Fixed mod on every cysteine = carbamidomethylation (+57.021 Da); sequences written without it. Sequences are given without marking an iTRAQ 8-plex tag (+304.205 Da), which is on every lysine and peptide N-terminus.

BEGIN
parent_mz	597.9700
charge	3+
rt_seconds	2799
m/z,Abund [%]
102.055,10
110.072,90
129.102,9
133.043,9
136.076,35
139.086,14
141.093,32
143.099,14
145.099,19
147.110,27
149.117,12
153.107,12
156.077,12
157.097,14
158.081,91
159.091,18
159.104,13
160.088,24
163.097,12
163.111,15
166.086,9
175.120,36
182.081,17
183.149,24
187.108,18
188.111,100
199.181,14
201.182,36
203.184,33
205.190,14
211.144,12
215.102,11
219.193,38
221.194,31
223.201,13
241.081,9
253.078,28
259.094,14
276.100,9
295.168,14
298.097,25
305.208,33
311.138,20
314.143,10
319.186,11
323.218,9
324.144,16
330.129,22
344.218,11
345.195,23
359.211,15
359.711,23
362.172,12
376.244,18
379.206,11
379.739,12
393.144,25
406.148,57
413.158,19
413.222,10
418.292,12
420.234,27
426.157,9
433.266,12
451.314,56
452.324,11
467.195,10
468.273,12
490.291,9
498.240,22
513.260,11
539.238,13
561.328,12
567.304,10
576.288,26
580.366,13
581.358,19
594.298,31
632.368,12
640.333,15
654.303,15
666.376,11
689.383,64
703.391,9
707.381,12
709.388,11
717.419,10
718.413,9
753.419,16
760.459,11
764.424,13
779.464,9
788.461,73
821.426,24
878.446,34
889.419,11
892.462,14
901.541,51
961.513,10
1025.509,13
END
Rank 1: DSSLGNFIIQHCP [probable]
Mass error: -2.6 ppm; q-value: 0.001; Source protein: Leucine rich repeat only protein 3 (A0A2R3SJZ5); Residues: 341-353; Taxon: Penaeus vannamei; Measured neutral mass: 1790.888 Da; Termini: one end was not made by the enzyme
Explained peaks: 110.072 imm. H, 689.383 b4-H2O, 878.446 b6, 305.208 whole tag, 594.298 b3, 420.234 b1, 576.288 b3-H2O, 413.158 y3, 654.303 y5, 1025.509 b7, 707.381 b4, 133.043 imm. C(cam), 276.100 y2

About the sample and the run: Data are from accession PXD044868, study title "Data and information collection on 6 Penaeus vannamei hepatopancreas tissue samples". Sample species: Penaeus vannamei. Conditions of this sample: material: hepatopancreas; treatment: white spot syndrome virus infection; time: 12 h post infection. The enzyme used for digestion was trypsin. Spectra from Q Exactive HF.